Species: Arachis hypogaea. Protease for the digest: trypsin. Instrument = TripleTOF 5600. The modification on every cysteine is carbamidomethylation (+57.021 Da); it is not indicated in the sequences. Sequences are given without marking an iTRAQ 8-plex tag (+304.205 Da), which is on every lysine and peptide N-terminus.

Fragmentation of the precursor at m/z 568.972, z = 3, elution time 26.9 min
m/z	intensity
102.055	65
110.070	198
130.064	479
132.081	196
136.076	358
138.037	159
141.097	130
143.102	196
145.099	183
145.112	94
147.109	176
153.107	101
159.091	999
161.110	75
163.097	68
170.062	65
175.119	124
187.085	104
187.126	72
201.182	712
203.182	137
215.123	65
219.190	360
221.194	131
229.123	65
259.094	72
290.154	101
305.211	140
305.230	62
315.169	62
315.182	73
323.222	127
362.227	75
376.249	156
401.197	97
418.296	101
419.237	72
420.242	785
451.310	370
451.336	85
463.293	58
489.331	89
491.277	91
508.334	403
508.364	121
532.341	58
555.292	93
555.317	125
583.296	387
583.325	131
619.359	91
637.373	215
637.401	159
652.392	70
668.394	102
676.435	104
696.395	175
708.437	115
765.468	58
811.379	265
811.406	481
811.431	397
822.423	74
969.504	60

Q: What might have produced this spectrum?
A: DYLDWAEGK (prob. 99%)

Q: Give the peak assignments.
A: {"451.31": "y1", "508.33": "y2", "637.37": "y3", "420.24": "b1", "583.30": "b2", "811.41": "b4", "619.36": "y3-H2O", "555.29": "a2", "668.39": "a3", "102.06": "E immonium", "136.08": "Y immonium", "159.09": "W immonium", "305.21": "cleaved tag"}

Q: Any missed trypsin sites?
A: Missed cleavages: none.

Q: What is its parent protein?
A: Lysophospholipid acyltransferase (Ahy_Scaffold1g106642, A0A444WQZ0), residues 185 to 193; the same sequence is also encoded elsewhere (other genes: 1).